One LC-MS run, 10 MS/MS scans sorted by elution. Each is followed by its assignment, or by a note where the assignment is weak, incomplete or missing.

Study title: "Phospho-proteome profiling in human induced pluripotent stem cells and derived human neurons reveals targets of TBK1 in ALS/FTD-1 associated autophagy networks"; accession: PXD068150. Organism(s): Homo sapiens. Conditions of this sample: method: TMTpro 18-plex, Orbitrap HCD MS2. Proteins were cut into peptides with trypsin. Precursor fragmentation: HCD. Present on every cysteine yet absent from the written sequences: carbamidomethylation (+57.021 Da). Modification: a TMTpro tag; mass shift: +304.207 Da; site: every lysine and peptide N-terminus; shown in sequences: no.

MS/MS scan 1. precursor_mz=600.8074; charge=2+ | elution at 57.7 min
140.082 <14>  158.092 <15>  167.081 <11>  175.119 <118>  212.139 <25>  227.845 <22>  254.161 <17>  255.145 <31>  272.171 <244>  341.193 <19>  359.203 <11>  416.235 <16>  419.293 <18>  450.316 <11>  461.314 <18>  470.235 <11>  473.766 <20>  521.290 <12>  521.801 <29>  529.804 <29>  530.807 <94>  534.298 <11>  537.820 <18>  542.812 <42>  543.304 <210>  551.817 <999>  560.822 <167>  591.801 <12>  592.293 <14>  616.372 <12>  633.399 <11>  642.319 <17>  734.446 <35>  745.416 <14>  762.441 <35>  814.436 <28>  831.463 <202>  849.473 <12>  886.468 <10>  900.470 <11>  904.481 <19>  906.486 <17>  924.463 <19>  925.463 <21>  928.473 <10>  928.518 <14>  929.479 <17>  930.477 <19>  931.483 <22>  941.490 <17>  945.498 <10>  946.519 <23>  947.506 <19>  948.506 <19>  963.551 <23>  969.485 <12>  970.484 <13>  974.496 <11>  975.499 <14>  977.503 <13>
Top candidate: RATES[+79.9663]PR (very strong)
Precursor mass error: +1.5 ppm; Explained intensity: 62%; Backbone bonds with an ion: 5 of 6; Species: Homo sapiens; Observed mass: 1199.600 Da
Ion assignments:
  158.09 y1-NH3
  175.12 y1
  254.16 y2-H2O
  255.15 y2-NH3
  272.17 y2
  341.19 y3-H3PO4
  416.24 b5-H3PO4++
  461.31 b1
  470.24 y4-H3PO4
  551.82 precursor-H3PO4++
  591.80 precursor-H2O++
  592.29 precursor-NH3++
  616.37 b3-NH3
  633.40 b3
  642.32 y6-H3PO4
  734.45 a4
  745.42 b4-NH3
  762.44 b4
  831.46 b5-H3PO4
  928.52 b6-H3PO4

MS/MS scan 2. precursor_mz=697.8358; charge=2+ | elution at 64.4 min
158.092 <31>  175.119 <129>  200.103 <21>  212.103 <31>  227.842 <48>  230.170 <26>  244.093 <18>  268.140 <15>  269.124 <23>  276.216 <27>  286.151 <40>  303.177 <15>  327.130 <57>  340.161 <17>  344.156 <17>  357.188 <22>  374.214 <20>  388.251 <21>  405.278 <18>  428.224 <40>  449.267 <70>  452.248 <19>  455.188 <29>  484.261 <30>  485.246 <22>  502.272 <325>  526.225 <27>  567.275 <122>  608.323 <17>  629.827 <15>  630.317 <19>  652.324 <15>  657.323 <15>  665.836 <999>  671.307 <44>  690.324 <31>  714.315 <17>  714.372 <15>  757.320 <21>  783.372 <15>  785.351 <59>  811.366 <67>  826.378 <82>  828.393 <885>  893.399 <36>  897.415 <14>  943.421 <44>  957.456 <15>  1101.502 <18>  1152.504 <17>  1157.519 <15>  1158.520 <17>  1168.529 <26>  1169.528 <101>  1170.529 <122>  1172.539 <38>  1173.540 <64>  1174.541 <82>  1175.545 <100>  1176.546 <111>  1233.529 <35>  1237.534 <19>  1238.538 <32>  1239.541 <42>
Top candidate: M[+15.9949]DPNDQAQR (very strong)
Precursor mass error: -0.7 ppm; Explained intensity: 65%; Backbone bonds with an ion: 6 of 8; Species: Homo sapiens; Observed mass: 1393.657 Da
Ion assignments:
  158.09 y1-NH3
  175.12 y1
  286.15 y2-NH3
  303.18 y2
  327.13 int DPN
  357.19 y3-NH3
  374.21 y3
  452.25 b1
  455.19 int PNDQ
  484.26 y4-H2O
  485.25 y4-NH3
  502.27 y4
  526.23 int PNDQA
  567.28 b2
  665.84 precursor-CH4SO++
  714.32 y6-NH3
  714.37 b4-CH4SO
  811.37 y7-NH3
  828.39 y7
  893.40 b5
  943.42 y8
  957.46 b6-CH4SO

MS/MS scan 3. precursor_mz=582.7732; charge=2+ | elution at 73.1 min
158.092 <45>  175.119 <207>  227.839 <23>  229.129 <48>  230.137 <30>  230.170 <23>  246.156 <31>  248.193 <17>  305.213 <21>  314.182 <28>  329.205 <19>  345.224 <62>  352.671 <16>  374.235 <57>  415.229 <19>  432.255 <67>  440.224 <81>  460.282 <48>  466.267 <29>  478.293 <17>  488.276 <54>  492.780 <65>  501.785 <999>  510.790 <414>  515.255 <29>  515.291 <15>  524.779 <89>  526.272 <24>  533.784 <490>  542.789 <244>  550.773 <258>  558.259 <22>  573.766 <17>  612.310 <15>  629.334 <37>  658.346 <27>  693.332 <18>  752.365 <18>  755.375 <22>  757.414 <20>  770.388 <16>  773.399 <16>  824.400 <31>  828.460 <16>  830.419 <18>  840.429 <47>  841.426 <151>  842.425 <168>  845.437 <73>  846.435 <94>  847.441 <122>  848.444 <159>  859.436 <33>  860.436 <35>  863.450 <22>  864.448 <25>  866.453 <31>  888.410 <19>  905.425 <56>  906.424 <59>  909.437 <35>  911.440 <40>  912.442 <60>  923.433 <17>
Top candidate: S[+79.9663]NM[+15.9949]SVAR (very strong)
Precursor mass error: -1.0 ppm; Explained intensity: 28%; Backbone bonds with an ion: 5 of 6; Species: Homo sapiens; Observed mass: 1163.532 Da
Ion assignments:
  158.09 y1-NH3
  175.12 y1
  229.13 y2-NH3
  246.16 y2
  305.21 cleaved tag
  345.22 y3
  415.23 y4-NH3
  432.26 y4
  488.28 b2-H3PO4
  515.29 y5-CH4SO
  533.78 precursor-H3PO4++
  550.77 precursor-CH4SO++
  558.26 a2
  573.77 precursor-H2O++
  629.33 y6-CH4SO
  693.33 y6

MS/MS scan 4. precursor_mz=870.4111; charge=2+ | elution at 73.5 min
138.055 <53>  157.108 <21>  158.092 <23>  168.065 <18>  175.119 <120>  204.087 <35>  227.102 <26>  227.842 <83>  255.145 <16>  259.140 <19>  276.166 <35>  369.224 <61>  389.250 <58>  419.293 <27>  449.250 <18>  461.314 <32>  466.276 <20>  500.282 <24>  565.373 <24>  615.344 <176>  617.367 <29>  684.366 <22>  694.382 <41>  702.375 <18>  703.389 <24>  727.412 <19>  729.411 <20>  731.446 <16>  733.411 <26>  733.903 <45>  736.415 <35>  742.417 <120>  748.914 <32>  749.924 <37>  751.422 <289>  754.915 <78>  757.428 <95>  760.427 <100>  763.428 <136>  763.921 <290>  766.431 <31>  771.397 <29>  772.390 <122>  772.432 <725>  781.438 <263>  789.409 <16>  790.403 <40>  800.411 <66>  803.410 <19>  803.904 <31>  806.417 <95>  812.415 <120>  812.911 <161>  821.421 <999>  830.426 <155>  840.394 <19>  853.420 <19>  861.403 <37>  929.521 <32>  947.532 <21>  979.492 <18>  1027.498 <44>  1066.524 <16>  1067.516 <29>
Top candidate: RS[+79.9663]SRSS[+79.9663]PELTR (very weak) / RSS[+79.9663]RSS[+79.9663]PELTR (very weak) / RS[+79.9663]SRS[+79.9663]SPELTR (very weak) / RSS[+79.9663]RS[+79.9663]SPELTR (very weak)
Same sequence; the site is what is uncertain.
Species: Homo sapiens; Observed mass: 1738.808 Da
Ion assignments for the leading candidate:
  157.11 y1-H2O
  158.09 y1-NH3
  175.12 y1
  259.14 y2-NH3
  276.17 y2
  389.25 y3
  461.31 b1
  500.28 y4-H2O
  615.34 y5
  617.37 b3-H3PO4
  684.37 y6-H3PO4
  771.40 y7-H3PO4
  821.42 precursor-H3PO4++
  861.40 precursor-H2O++
  1027.50 b6-H3PO4

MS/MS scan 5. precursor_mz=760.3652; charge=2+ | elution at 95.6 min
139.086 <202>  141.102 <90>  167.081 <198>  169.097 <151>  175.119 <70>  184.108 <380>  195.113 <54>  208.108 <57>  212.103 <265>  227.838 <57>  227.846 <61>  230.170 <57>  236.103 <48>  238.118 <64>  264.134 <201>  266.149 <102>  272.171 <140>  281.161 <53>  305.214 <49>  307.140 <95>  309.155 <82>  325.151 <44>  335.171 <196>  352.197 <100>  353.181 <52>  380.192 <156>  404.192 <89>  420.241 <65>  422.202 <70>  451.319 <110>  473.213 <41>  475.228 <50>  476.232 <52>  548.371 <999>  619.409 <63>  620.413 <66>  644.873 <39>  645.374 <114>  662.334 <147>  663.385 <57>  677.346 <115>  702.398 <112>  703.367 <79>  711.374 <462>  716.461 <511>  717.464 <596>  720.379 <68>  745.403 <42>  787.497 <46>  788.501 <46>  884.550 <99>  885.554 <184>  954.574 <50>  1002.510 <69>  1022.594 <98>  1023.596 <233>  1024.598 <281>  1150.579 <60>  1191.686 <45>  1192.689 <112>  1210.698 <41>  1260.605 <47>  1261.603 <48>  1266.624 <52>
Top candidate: DLPDGHAAS[+79.9663]PR (strong)
Precursor mass error: +0.4 ppm; Explained intensity: 13%; Backbone bonds with an ion: 4 of 10; Species: Homo sapiens; Observed mass: 1518.716 Da
Ion assignments:
  175.12 y1
  272.17 y2
  305.21 cleaved tag
  420.24 b1
  677.35 y7-H3PO4
  711.37 precursor-H3PO4++
  745.40 b4
  1002.51 y10-H3PO4
  1150.58 b9-H3PO4

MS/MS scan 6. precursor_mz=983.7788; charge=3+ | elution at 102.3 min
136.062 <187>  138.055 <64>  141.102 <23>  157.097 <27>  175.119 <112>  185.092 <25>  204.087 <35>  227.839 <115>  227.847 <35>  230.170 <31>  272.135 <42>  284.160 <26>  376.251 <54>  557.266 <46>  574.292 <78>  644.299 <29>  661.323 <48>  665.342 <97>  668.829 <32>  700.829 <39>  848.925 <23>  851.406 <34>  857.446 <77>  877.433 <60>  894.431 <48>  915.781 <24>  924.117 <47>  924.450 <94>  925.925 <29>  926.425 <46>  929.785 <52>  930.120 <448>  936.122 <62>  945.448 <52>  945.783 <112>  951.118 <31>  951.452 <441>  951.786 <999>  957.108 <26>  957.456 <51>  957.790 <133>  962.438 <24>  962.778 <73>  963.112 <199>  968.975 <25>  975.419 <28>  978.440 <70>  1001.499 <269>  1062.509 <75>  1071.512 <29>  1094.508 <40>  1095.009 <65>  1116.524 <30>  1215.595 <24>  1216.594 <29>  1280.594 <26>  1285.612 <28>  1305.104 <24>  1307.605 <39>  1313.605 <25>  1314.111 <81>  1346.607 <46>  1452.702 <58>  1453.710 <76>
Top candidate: ASSDGEGTM[+15.9949]SRPAS[+79.9663]VDGSPVSPSTNR (weak) / ASSDGEGTM[+15.9949]S[+79.9663]RPASVDGSPVSPSTNR (very weak) / ASSDGEGT[+79.9663]M[+15.9949]SRPASVDGSPVSPSTNR (very weak)
Same sequence; the site is what is uncertain.
Species: Homo sapiens; Observed mass: 2948.315 Da
Ion assignments for the leading candidate:
  175.12 y1
  272.14 y2-NH3
  376.25 b1
  557.27 y5-NH3
  574.29 y5
  644.30 y6-NH3
  661.32 y6
  665.34 b4
  851.41 b6
  857.45 y8
  925.93 b16-H3PO4++
  926.43 b16-H3PO4++ 13C
  951.12 precursor-H3PO4+++
  962.44 precursor-CH4SO+++
  962.78 precursor-CH4SO+++ 13C
  963.11 precursor-CH4SO+++ 13C2
  1001.50 y10
  1116.52 y11
  1215.60 y12
  1216.59 y12 13C
  1452.70 y15-H3PO4
  1453.71 y15-H3PO4 13C

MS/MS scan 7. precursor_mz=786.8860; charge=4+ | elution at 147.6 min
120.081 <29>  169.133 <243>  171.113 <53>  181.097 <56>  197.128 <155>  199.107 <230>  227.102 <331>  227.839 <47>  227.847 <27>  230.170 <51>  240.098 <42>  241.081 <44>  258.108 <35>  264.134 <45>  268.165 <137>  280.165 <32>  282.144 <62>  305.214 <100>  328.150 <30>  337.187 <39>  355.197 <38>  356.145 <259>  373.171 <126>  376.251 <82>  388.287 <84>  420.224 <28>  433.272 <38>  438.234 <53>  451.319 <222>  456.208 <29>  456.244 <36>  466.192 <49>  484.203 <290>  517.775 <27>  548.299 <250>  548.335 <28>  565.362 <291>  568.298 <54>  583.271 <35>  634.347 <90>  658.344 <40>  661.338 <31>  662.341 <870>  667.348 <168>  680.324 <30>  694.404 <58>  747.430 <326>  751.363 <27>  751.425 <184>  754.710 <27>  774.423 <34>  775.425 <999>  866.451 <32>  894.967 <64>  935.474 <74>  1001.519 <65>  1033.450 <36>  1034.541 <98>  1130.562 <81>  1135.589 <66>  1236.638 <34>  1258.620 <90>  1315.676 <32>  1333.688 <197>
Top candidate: AGDNIPEEQPVASTPTTVS[+79.9663]DGENK (very strong)
Precursor mass error: -0.2 ppm; Explained intensity: 87%; Backbone bonds with an ion: 14 of 23; Species: Homo sapiens; Observed mass: 3143.515 Da
Ion assignments:
  169.13 int PV-CO
  171.11 int VA
  181.10 int TP-H2O
  197.13 int PV
  199.11 int TP
  227.10 int PE
  240.10 int EQ-H2O
  258.11 int EQ
  268.17 int PVA
  305.21 cleaved tag
  355.20 int PVAS
  356.15 int PEE
  376.25 b1
  433.27 b2
  451.32 y1
  456.24 int PVAST
  484.20 int PEEQ
  517.78 y7-H3PO4++
  548.30 b3
  548.34 y2-NH3
  565.36 y2
  568.30 y8-H3PO4++
  634.35 a4
  662.34 b4
  667.35 y10-H3PO4++
  680.32 int PEEQPV
  694.40 y3
  747.43 a5
  751.43 y4
  775.43 b5
  866.45 y5
  894.97 y15-H3PO4++
  935.47 y6-H3PO4
  1001.52 b7
  1033.45 y6
  1034.54 y7-H3PO4
  1130.56 b8
  1135.59 y8-H3PO4
  1236.64 y9-H3PO4
  1258.62 b9
  1333.69 y10-H3PO4

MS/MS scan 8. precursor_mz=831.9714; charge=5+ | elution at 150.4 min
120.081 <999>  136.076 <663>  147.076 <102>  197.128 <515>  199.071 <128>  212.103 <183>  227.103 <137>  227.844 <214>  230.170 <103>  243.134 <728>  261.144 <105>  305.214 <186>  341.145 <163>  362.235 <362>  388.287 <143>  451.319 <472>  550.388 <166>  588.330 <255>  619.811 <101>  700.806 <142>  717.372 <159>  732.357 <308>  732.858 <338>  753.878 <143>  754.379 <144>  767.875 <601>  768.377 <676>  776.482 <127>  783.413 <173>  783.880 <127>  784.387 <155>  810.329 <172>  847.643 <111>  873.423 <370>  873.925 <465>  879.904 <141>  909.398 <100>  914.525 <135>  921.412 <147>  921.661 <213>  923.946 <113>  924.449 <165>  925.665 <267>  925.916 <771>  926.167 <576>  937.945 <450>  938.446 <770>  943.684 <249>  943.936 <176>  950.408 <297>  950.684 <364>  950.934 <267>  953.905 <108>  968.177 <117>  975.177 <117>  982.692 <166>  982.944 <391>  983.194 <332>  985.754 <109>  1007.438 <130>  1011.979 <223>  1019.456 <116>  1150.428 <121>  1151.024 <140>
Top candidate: GPEENYSRPEAPNEFY[+79.9663]DGDHDNDKESDVEI (weak) / GPEENYSRPEAPNEFYDGDHDNDKES[+79.9663]DVEI (weak)
Same sequence; the site is what is uncertain.
Species: Homo sapiens; Observed mass: 4154.821 Da
Ion assignments for the leading candidate:
  120.08 Imm-F
  136.08 Imm-Y
  243.13 y2-H2O
  261.14 y2
  305.21 cleaved tag
  341.15 int PNE
  362.24 b1
  588.33 b3
  717.37 b4
  732.36 b10++
  732.86 b10++ 13C
  767.88 b11++
  768.38 b11++ 13C
  873.42 b13++
  873.93 b13++ 13C
  879.90 y13-H2O++
  937.95 b14++
  938.45 b14++ 13C

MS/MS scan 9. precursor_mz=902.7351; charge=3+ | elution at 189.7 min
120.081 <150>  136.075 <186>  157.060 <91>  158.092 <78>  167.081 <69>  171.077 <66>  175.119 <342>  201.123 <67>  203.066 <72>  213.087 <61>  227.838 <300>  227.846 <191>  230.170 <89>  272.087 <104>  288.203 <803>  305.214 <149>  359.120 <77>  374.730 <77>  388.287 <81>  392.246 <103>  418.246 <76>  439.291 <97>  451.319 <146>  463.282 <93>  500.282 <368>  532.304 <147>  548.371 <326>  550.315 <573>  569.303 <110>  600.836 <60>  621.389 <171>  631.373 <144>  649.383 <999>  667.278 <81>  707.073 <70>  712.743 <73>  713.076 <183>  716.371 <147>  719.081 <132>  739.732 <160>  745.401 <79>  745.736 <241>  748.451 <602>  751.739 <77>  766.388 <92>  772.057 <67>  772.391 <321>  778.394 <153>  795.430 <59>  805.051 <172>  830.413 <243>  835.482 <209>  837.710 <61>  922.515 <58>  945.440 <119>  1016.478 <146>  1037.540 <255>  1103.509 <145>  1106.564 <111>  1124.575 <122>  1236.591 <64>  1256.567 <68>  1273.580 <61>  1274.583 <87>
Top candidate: SASVVSSDSIS[+79.9663]TSADNFS[+79.9663]PDLR (weak) / SASVVSSDSIST[+79.9663]SADNFS[+79.9663]PDLR (very weak)
Same sequence; the site is what is uncertain.
Species: Homo sapiens; Observed mass: 2705.183 Da
Ion assignments for the leading candidate:
  120.08 Imm-F
  158.09 y1-NH3
  175.12 y1
  201.12 int SI
  203.07 int SD
  213.09 int PD
  288.20 y2
  305.21 cleaved tag
  392.25 b1
  463.28 b2
  500.28 y4
  532.30 b3-H2O
  550.32 b3
  569.30 y5-H3PO4
  621.39 a4
  631.37 b4-H2O
  649.38 b4
  667.28 y5
  716.37 y6-H3PO4
  748.45 b5
  830.41 y7-H3PO4
  835.48 b6
  922.52 b7
  945.44 y8-H3PO4
  1016.48 y9-H3PO4
  1037.54 b8
  1103.51 y10-H3PO4
  1106.56 b9-H2O
  1124.58 b9

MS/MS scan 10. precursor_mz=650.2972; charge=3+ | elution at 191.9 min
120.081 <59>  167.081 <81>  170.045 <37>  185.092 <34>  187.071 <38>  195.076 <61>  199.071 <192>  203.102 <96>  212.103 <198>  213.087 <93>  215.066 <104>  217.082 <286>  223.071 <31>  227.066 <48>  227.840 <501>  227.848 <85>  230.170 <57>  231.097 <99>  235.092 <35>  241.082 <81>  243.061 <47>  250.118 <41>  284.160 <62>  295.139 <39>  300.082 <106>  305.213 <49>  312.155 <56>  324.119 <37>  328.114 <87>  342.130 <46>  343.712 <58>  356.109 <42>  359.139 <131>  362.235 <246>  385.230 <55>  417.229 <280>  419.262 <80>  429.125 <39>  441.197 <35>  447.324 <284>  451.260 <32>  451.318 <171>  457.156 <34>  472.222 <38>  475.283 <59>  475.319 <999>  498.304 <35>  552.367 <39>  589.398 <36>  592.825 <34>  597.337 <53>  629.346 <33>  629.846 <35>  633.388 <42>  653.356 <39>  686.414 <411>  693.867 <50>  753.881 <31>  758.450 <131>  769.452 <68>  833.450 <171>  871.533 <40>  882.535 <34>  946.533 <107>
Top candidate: GIPNM[+15.9949]LLS[+79.9663]EEETES (strong)
Precursor mass error: -0.6 ppm; Explained intensity: 42%; Backbone bonds with an ion: 6 of 13; Species: Homo sapiens; Observed mass: 1947.870 Da
Ion assignments:
  217.08 y2-H2O
  235.09 y2
  305.21 cleaved tag
  359.14 int PNM[+15.9949]
  362.24 b1
  447.32 a2
  472.22 int IPNM[+15.9949]
  475.32 b2
  686.41 b4
  769.45 b5-CH4SO
  833.45 b5
  882.54 b6-CH4SO
  946.53 b6